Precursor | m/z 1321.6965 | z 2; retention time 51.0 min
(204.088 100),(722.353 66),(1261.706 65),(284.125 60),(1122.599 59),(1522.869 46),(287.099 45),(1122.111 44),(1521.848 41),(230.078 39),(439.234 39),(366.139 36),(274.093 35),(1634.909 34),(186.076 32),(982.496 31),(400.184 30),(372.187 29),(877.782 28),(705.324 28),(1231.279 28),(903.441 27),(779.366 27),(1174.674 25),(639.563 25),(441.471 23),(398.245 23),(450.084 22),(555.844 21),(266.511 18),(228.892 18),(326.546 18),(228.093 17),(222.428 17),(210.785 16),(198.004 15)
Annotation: 230.078: b2; 284.125: PAD internal; 287.099: b3; 372.187: a4; 400.184: b4; 439.234: PNNI internal; 1122.111: y22^2; 1174.674: y12; 1261.706: y13; 1521.848: y15
Top hit: (cam)-DGGIPADPNNIFLSTGASDAIVTVLK [0.35] or none of these [0.65]
Neutral mass: 2641.378 Da

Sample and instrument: The origin of the sample is Sus scrofa domesticus. Conditions of this sample: material: decellularized heart extracellular matrix hydrogel. The digestion used trypsin. The spectra come from Q Exactive HF, and fragmentation was by HCD.